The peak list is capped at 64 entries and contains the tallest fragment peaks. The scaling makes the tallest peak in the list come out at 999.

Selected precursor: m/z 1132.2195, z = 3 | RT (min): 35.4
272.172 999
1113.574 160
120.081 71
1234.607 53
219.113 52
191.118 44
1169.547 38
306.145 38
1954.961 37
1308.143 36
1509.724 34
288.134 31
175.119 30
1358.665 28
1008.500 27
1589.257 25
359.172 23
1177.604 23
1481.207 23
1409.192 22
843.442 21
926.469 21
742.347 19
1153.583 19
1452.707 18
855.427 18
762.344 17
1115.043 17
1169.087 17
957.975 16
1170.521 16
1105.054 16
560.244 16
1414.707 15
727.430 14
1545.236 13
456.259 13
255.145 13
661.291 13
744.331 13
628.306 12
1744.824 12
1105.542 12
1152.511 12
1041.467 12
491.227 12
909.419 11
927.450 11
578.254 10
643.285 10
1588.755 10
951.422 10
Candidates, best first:
- FASAGGSTTFNQPLTNDNFGGLALNGDRIADPR, probability 99%
Chemical formula: C146H224N44O50 | Calculated monoisotopic mass: 3393.6338 Da | Error: +0.8 ppm | Share of listed intensity explained: 88% | Cleavages seen: 17 of 32 | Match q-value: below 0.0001 | Protein: Lipolytic protein G-D-S-L family (Celly_1046, F0RES0) | Location: 78-110 | Observed mass: 3393.637 Da
What each peak is: 272.172: y2, 1113.574: y21(2+), 120.081: imm. F, 1234.607: y23(2+), 219.113: b2, 191.118: a2, 306.145: b3, 1308.143: y24(2+), 1509.724: y29(2+), 288.134: b3-H2O, 175.119: y1, 1358.665: y25(2+), 1008.500: y19(2+), 1589.257: y31(2+)+i, 359.172: b4-H2O, 1177.604: y22(2+), 1481.207: y28(2+), 1409.192: y26(2+), 843.442: y16(2+), 1452.707: y27(2+), 762.344: b9-H2O, 1169.087: y22-NH3(2+), 957.975: y18(2+), 1105.054: y21-NH3(2+), 560.244: b7-H2O, 727.430: y6, 1545.236: y30(2+), 456.259: internal DRIA, 255.145: y2-NH3, 661.291: b8-H2O, 1152.511: b12-NH3, 1041.467: b11, 491.227: b6, 909.419: b10-H2O, 578.254: b7, 1588.755: y31(2+)

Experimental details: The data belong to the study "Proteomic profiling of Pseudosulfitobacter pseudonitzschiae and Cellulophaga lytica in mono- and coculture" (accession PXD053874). The study's record names Cellulophaga lytica and Pseudosulfitobacter pseudonitzschiae. The peptides come from proteins digested with trypsin. Instrument used: Orbitrap Exploris 480. Fragmentation used: HCD.